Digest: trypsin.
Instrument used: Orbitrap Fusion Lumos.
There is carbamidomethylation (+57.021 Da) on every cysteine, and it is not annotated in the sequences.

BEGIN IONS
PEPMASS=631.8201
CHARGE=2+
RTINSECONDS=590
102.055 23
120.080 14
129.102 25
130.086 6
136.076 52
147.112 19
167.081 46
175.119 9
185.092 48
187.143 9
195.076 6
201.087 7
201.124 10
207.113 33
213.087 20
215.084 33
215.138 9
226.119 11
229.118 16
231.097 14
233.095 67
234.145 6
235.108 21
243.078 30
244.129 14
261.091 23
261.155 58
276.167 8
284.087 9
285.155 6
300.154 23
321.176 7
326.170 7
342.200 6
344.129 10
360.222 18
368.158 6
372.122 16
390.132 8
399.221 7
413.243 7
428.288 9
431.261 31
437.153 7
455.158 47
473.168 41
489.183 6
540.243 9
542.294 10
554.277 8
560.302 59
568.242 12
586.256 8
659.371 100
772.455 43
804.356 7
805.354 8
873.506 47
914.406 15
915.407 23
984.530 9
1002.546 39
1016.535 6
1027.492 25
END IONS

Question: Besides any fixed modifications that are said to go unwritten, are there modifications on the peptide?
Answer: No.

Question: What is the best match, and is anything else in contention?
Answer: EMETLVEAVNK, 0.99

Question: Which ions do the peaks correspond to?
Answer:
m/z 147.112: y1
m/z 261.155: y2
m/z 360.222: y3
m/z 431.261: y4
m/z 560.302: y5
m/z 659.371: y6
m/z 772.455: y7
m/z 873.506: y8
m/z 1002.546: y9
m/z 261.091: b2
m/z 390.132: b3
m/z 129.102: y1-H2O
m/z 130.086: y1-NH3
m/z 244.129: y2-NH3
m/z 542.294: y5-H2O
m/z 984.530: y9-H2O
m/z 243.078: b2-H2O
m/z 372.122: b3-H2O
m/z 473.168: b4-H2O
m/z 586.256: b5-H2O
m/z 102.055: a1
m/z 233.095: a2
m/z 187.143: internal-TL-CO
m/z 201.087: internal-EA
m/z 201.124: internal-VE-CO
m/z 213.087: internal-ET-H2O
m/z 215.138: internal-TL
m/z 229.118: internal-VE
m/z 231.097: internal-ET
m/z 285.155: internal-AVN
m/z 300.154: internal-VEA
m/z 342.200: internal-LVE
m/z 399.221: internal-VEAV

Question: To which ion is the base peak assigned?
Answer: m/z 659.371 is identified as y6, representing the last 6 residues (VEAVNK), charge 1+.

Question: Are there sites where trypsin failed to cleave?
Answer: None present.

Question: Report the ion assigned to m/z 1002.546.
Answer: m/z 1002.546 is due to y9, that is, the last 9 residues (ETLVEAVNK), charge 1+.